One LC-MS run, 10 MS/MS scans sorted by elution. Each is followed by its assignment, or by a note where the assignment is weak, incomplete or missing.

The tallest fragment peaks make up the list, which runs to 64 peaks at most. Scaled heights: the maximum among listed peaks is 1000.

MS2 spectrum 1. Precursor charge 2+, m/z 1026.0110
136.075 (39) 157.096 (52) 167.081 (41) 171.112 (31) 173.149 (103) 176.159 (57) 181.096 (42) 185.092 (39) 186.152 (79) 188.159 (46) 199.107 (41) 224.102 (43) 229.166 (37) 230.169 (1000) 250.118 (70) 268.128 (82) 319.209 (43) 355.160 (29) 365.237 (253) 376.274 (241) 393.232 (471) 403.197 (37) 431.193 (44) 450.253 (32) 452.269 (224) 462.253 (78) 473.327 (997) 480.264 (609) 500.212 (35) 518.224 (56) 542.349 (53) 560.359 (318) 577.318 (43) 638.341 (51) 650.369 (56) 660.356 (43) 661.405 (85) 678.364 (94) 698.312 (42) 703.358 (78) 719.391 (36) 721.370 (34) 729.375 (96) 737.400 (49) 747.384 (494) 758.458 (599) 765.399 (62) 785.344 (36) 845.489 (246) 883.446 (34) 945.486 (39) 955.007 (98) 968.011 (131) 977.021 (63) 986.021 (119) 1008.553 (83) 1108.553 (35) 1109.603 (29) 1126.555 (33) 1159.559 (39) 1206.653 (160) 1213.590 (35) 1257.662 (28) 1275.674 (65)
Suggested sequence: [+229.1629]-YSPTS[+79.9663]PTYSPTSPK[+229.1629]
Confidence: 99%
Modifications: a TMT 6/10/11-plex tag on the N-terminus, phosphorylation on S5 and a TMT 6/10/11-plex tag on K14 | Bonds covered: 13 of 13
Peak labels: Y immonium (136.08); internal SP-CO (157.10); internal SP-H2O (167.08); internal PT-CO (171.11); internal PT-H2O (181.10); internal SP (185.09); internal PT (199.11); cleaved tag (230.17); a(1) (365.24); y(1) (376.27); b(1) (393.23); a(2) (452.27); b(2)-H2O (462.25); y(2) (473.33); b(2) (480.26); y(3)-H2O (542.35); y(3) (560.36); b(3) (577.32); y(10)-H3PO4++ (638.34); a(4) (650.37); b(4)-H2O (660.36); y(4) (661.41); b(4) (678.36); b(5)-H3PO4 (747.38); y(5) (758.46); y(6) (845.49); b(7)-H3PO4 (945.49); prec-H3PO4++ (977.02); y(7) (1008.55); b(8)-H3PO4 (1108.55); y(8) (1109.60); y(9) (1206.65); y(10)-H3PO4 (1275.67)

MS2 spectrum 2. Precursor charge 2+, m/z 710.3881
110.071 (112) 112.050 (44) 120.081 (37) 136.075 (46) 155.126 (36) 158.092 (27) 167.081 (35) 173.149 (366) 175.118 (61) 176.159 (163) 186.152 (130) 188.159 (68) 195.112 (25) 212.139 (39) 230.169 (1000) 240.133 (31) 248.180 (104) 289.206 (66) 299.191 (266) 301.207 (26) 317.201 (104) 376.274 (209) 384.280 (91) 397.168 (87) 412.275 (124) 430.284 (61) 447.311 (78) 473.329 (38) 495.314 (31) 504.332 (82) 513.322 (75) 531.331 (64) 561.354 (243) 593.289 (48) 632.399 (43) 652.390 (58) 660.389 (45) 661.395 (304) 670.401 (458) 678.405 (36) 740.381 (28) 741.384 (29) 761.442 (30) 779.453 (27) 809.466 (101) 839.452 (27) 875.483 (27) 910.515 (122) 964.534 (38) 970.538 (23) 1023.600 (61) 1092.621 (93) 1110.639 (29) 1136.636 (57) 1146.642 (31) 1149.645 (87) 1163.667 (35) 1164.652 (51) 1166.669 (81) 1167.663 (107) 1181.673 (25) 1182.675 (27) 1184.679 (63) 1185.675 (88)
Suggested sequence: [+229.1629]-S[+79.9663]LTFTGGAK[+229.1629]
Confidence: 99%
Modifications: a TMT 6/10/11-plex tag on the N-terminus, phosphorylation on S1 and a TMT 6/10/11-plex tag on K9 | Bonds covered: 7 of 8 | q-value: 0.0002
Peak labels: F immonium (120.08); cleaved tag (230.17); y(1) (376.27); b(1) (397.17); b(2)-H3PO4 (412.28); y(2)-NH3 (430.28); y(2) (447.31); y(3) (504.33); b(3)-H3PO4 (513.32); y(4) (561.35); b(3)-H2O (593.29); b(4)-H3PO4 (660.39); prec-H3PO4++ (661.40); b(5)-H3PO4 (761.44); y(6) (809.47); b(7)-H3PO4 (875.48); y(7) (910.52); y(8) (1023.60)

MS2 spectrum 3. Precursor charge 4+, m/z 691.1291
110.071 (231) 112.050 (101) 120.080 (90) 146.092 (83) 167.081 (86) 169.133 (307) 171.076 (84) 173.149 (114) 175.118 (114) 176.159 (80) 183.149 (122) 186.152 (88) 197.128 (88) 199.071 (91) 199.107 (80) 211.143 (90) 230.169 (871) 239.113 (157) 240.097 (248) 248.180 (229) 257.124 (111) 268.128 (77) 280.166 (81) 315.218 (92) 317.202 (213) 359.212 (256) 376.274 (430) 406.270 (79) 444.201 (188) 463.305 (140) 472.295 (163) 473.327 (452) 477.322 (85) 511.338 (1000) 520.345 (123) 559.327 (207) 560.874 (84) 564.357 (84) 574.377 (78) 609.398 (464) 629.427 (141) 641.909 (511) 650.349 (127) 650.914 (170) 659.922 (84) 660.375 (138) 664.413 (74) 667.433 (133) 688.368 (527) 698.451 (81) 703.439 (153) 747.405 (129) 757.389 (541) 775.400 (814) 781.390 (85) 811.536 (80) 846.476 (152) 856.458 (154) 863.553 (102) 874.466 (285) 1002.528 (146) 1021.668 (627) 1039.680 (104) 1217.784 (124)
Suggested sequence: [+229.1629]-ELSESVQQQSTPVPLIS[+79.9663]PK[+229.1629]R
Confidence: 99%
Modifications: a TMT 6/10/11-plex tag on the N-terminus, phosphorylation on S17 and a TMT 6/10/11-plex tag on K19 | Bonds covered: 9 of 19
Peak labels: internal PV-CO (169.13); y(1) (175.12); internal PL-CO (183.15); internal PV (197.13); internal TP (199.11); internal PL (211.14); cleaved tag (230.17); internal QQ (257.12); y(3)++ (315.22); b(1) (359.21); y(5)-H3PO4++ (406.27); b(2) (472.30); y(7)-H3PO4++ (511.34); internal PVPLI (520.35); b(3) (559.33); y(8)-H3PO4++ (560.87); y(9)-H3PO4++ (609.40); y(3) (629.43); y(10)-H3PO4++ (659.92); a(4) (660.38); b(4) (688.37); y(4)-H3PO4 (698.45); y(11)-H3PO4++ (703.44); a(5) (747.41); b(5)-H2O (757.39); b(5) (775.40); y(5)-H3PO4 (811.54); a(6) (846.48); b(6)-H2O (856.46); b(6) (874.47); b(7) (1002.53); y(7)-H3PO4 (1021.67); y(9)-H3PO4 (1217.78)

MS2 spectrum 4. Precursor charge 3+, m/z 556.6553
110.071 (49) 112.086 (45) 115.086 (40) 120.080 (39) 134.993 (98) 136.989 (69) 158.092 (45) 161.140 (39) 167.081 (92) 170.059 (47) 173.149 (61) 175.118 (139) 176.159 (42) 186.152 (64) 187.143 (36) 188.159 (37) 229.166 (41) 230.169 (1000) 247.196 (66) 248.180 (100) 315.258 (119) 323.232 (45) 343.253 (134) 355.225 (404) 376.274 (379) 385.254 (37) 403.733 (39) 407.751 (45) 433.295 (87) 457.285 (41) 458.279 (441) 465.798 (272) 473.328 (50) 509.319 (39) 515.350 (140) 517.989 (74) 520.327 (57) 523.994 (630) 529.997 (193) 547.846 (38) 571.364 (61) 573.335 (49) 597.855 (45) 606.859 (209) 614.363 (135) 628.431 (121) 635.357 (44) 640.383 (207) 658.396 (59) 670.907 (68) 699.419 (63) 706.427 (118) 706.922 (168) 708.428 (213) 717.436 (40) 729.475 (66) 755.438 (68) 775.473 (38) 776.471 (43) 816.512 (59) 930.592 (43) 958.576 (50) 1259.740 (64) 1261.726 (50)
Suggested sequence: [+229.1629]-IDIS[+79.9663]PSTLRK[+229.1629]
Confidence: 99%
Modifications: a TMT 6/10/11-plex tag on the N-terminus, phosphorylation on S4 and a TMT 6/10/11-plex tag on K10 | Bonds covered: 6 of 9
Peak labels: R-NH3 immonium (112.09); cleaved tag (230.17); a(1) (315.26); y(3)++ (323.23); b(1) (343.25); y(1) (376.27); y(6)-NH3++ (457.29); b(2) (458.28); y(6)++ (465.80); y(2)-NH3 (515.35); prec-H3PO4+++ (523.99); b(3) (571.36); b(9)-H3PO4++ (597.86); y(9)-H3PO4++ (614.36); y(3)-NH3 (628.43); b(4)-H3PO4 (640.38); y(4)-NH3 (729.48); y(5)-NH3 (816.51); y(6) (930.59)

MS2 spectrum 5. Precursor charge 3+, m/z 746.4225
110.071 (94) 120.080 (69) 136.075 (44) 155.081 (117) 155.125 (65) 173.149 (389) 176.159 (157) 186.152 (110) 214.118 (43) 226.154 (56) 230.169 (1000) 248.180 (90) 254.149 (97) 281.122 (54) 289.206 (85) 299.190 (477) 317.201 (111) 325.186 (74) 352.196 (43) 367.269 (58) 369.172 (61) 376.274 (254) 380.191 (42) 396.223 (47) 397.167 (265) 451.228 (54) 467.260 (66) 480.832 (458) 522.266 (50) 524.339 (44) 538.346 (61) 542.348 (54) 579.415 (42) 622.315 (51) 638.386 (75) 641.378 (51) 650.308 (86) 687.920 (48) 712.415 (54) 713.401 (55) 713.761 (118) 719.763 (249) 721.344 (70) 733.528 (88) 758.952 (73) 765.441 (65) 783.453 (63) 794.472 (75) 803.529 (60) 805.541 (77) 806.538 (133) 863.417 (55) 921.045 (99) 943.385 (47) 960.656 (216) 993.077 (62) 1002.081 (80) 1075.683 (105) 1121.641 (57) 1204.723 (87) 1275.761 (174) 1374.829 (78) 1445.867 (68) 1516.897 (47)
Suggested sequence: [+229.1629]-S[+79.9663]PGVAAAVAEDGGLK[+229.1629]K[+229.1629]
Confidence: 99%
Modifications: a TMT 6/10/11-plex tag on the N-terminus, phosphorylation on S1, a TMT 6/10/11-plex tag on K15 and a TMT 6/10/11-plex tag on K16 | Bonds covered: 11 of 15 | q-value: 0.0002
Peak labels: internal AAA (214.12); cleaved tag (230.17); internal PGV (254.15); internal PGVA (325.19); y(2)++ (367.27); a(1) (369.17); y(1) (376.27); internal PGVAA (396.22); b(1) (397.17); internal PGVAAA (467.26); y(5)++ (480.83); y(6)++ (538.35); a(4) (622.32); y(8)++ (638.39); b(4) (650.31); y(9)++ (687.92); prec-H3PO4+++ (713.76); b(5) (721.34); y(2) (733.53); y(11)++ (758.95); b(7)-H3PO4 (765.44); y(12)++ (794.47); b(7) (863.42); y(15)++ (921.05); y(5) (960.66); y(6) (1075.68); y(7) (1204.72); y(8) (1275.76); y(9) (1374.83); y(10) (1445.87); y(11) (1516.90)

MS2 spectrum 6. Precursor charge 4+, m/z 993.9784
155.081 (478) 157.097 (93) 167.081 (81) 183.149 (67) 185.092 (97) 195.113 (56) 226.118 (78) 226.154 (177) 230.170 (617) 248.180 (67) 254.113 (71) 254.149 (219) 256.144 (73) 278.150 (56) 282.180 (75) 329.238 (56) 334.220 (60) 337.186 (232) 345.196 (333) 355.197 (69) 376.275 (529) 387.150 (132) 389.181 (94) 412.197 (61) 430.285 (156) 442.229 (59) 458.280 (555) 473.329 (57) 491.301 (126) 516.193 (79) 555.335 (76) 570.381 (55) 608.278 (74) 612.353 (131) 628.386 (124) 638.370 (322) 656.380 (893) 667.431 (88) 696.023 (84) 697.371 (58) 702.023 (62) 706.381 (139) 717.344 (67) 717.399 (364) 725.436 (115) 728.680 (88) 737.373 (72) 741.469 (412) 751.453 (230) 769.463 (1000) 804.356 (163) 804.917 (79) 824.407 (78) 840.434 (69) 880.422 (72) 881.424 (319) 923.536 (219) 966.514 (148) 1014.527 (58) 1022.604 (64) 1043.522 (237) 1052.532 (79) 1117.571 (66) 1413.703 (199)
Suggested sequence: [+229.1629]-DLPTIPGVTSPSSDEPPM[+15.9949]EASQSHLRNS[+79.9663]PEDK[+229.1629]
Confidence: 70%
Could also be: [+229.1629]-DLPTIPGVTSPSSDEPPM[+15.9949]EASQS[+79.9663]HLRNSPEDK[+229.1629], probability 15%; [+229.1629]-DLPTIPGVTSPSSDEPPM[+15.9949]EAS[+79.9663]QSHLRNSPEDK[+229.1629], probability 5%
Peak labels (first sequence): internal PG (155.08); internal GV (157.10); internal SP-H2O (167.08); internal SP (185.09); internal PP (195.11); cleaved tag (230.17); internal PGV (254.15); b(1) (345.20); internal PGVT (355.20); y(1) (376.28); internal PSSD (387.15); a(2) (430.29); internal PGVTS (442.23); b(2) (458.28); y(2) (491.30); internal PSSDE (516.19); b(3) (555.34); a(4) (628.39); b(4)-H2O (638.37); b(4) (656.38); y(10)-H3PO4++ (697.37); y(4) (717.40); a(5) (741.47); b(5)-H2O (751.45); b(5) (769.46); y(12)-H3PO4++ (804.92); y(13)-H3PO4++ (840.43); y(13)-H2O++ (880.42); b(7) (923.54); b(8) (1022.60)

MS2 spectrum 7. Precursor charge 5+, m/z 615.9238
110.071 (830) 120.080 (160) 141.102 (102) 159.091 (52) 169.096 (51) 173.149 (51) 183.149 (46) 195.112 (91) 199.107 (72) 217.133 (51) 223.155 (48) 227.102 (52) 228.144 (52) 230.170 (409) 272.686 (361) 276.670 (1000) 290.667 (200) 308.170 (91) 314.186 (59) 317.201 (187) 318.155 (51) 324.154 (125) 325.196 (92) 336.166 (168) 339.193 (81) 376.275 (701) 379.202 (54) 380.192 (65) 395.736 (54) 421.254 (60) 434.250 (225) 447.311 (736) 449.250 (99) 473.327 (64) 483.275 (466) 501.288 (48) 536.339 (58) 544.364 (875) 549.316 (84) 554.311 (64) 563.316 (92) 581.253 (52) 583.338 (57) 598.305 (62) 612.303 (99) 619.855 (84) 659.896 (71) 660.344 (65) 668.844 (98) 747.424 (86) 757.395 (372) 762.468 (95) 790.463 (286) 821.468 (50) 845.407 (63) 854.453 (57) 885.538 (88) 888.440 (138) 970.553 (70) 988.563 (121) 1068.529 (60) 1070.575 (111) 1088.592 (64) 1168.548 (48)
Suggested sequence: [+229.1629]-SPS[+79.9663]PPLPTHIPPEPPRT[+79.9663]PPFPAK[+229.1629]
Confidence: 99%
Modifications: a TMT 6/10/11-plex tag on the N-terminus, phosphorylation on S3, phosphorylation on T17 and a TMT 6/10/11-plex tag on K23 | Bonds covered: 9 of 22
Peak labels: H immonium (110.07); F immonium (120.08); internal PA-CO (141.10); internal PA (169.10); internal PP (195.11); internal PT (199.11); internal PE (227.10); cleaved tag (230.17); y(3)++ (272.69); b(1) (317.20); internal PTH-H2O (318.16); internal PPE (324.15); internal PTH (336.17); y(1) (376.28); y(2) (447.31); internal LPTH (449.25); b(3)-H3PO4 (483.28); y(3) (544.36); b(9)-H3PO4++ (563.32); b(3) (581.25); b(9)++ (612.30); b(10)-H3PO4++ (619.86); y(10)-H3PO4++ (659.90); b(10)++ (668.84); b(6)-H3PO4 (790.46); y(13)-H3PO4++ (821.47); y(6) (885.54); b(6) (888.44); b(8)-H3PO4 (988.56); b(8)-H2O (1068.53)

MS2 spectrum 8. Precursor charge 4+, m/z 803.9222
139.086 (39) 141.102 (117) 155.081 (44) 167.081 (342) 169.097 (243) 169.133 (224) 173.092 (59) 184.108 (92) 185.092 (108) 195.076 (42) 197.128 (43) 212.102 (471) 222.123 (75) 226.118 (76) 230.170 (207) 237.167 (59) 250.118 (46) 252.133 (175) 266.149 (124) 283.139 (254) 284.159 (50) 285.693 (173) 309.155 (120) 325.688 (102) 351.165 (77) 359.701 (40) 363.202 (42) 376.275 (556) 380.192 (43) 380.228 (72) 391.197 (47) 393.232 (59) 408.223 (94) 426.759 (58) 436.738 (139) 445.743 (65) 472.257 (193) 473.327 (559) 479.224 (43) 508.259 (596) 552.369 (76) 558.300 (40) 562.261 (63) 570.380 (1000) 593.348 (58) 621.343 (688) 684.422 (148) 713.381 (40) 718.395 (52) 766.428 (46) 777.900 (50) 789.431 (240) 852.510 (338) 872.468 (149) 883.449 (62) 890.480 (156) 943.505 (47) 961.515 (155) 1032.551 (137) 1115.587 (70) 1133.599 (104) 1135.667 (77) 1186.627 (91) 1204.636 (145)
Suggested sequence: [+229.1629]-YDIPATAATATS[+79.9663]PTPNPVPSVPANPPK[+229.1629]
Confidence: 60%
Could also be: [+229.1629]-YDIPATAATATSPT[+79.9663]PNPVPSVPANPPK[+229.1629], probability 35%
Peak labels (first sequence): internal PA-CO (141.10); internal AT-H2O (155.08); internal PS-H2O (167.08); internal PA (169.10); internal PV-CO (169.13); internal AT (173.09); internal PN-CO (184.11); internal PS (185.09); internal PV (197.13); internal PN (212.10); cleaved tag (230.17); y(2)++ (237.17); internal VPS-H2O (266.15); internal PAN (283.14); internal VPS (284.16); y(3)++ (285.69); internal PNP (309.16); y(1) (376.28); internal PANP (380.19); b(1) (393.23); internal PNPV (408.22); y(6)++ (426.76); y(2) (473.33); b(2) (508.26); y(3)-H2O (552.37); y(3) (570.38); a(3) (593.35); b(3) (621.34); y(4) (684.42); b(4) (718.40); b(5) (789.43); y(6) (852.51); b(6)-H2O (872.47); b(6) (890.48); b(7)-H2O (943.51); b(7) (961.52); b(8) (1032.55); b(9)-H2O (1115.59); b(9) (1133.60); y(9) (1135.67); b(10)-H2O (1186.63); b(10) (1204.64)

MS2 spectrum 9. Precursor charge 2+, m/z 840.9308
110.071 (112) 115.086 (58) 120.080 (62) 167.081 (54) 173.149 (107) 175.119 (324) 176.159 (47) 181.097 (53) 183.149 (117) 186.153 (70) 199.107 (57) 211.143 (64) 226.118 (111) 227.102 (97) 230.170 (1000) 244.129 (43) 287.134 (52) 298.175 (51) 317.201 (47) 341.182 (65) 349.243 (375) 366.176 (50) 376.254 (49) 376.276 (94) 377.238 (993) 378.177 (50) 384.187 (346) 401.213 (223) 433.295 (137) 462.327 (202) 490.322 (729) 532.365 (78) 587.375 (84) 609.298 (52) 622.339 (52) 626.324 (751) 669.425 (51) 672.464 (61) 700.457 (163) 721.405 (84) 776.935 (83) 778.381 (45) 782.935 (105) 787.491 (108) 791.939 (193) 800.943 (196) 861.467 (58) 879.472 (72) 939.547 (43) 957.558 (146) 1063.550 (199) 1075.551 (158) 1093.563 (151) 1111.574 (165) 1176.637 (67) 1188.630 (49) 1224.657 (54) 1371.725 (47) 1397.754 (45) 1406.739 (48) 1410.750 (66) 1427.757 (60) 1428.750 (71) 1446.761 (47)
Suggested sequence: [+229.1629]-FLPISST[+79.9663]PQPER
Confidence: 75%
Could also be: [+229.1629]-FLPISS[+79.9663]TPQPER, probability 25%
Peak labels (first sequence): F immonium (120.08); y(1) (175.12); internal LP-CO (183.15); internal PE-CO (199.11); internal LP (211.14); internal PQ (226.12); internal PE (227.10); cleaved tag (230.17); y(2)-NH3 (287.13); internal PIS (298.18); a(1) (349.24); b(1) (377.24); y(3)-NH3 (384.19); y(3) (401.21); a(2) (462.33); b(2) (490.32); b(3) (587.38); y(5)-NH3 (609.30); y(5) (626.32); a(4) (672.46); b(4) (700.46); b(5) (787.49); prec-H3PO4++ (791.94); b(7)-H3PO4 (957.56); y(10)-H3PO4 (1093.56)

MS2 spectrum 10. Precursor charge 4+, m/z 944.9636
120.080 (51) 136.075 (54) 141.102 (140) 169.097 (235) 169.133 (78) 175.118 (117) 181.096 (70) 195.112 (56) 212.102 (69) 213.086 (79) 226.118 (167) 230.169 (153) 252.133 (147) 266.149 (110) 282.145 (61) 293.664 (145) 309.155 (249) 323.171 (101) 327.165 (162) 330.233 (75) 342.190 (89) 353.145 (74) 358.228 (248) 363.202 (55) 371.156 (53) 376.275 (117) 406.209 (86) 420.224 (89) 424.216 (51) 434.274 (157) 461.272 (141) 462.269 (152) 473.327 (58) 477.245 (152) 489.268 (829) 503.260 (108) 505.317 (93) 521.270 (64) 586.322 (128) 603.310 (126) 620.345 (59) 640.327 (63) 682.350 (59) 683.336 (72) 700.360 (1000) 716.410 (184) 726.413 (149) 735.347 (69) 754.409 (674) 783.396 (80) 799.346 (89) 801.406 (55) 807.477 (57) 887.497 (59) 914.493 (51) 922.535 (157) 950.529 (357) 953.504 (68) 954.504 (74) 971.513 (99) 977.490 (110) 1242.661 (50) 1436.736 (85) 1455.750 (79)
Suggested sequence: [+229.1629]-GAMPPAPVPAGT[+79.9663]PAPPGPATMM[+15.9949]PDGTLGLTPPTTER
Confidence: 45%
Could also be: [+229.1629]-GAMPPAPVPAGT[+79.9663]PAPPGPATM[+15.9949]MPDGTLGLTPPTTER, probability 35%
Peak labels (first sequence): internal PA-CO (141.10); internal PA (169.10); y(1) (175.12); internal PP (195.11); internal PD (213.09); internal PAG (226.12); cleaved tag (230.17); internal PPG (252.13); internal PPA (266.15); internal APPG (323.17); internal GPAT (327.17); a(2) (330.23); b(2) (358.23); internal PPAP (363.20); internal PDGT (371.16); internal PAPPG (420.22); internal PGPAT (424.22); a(3) (461.27); internal PPAPV (462.27); b(3) (489.27); internal PPGPAT (521.27); b(4) (586.32); y(5) (603.31); y(6)-H2O (682.35); y(6)-NH3 (683.34); y(6) (700.36); a(6) (726.41); b(6) (754.41); y(7)-H2O (783.40); y(7) (801.41); y(8) (914.49); a(8) (922.54); b(8) (950.53); y(9)-H2O (953.50); y(9)-H2O M+1 (954.50); y(9) (971.51); y(12) (1242.66); y(14)-H2O (1436.74)

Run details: Material from Homo sapiens was analysed. The digest was prepared with trypsin. Instrument for these spectra: Q Exactive.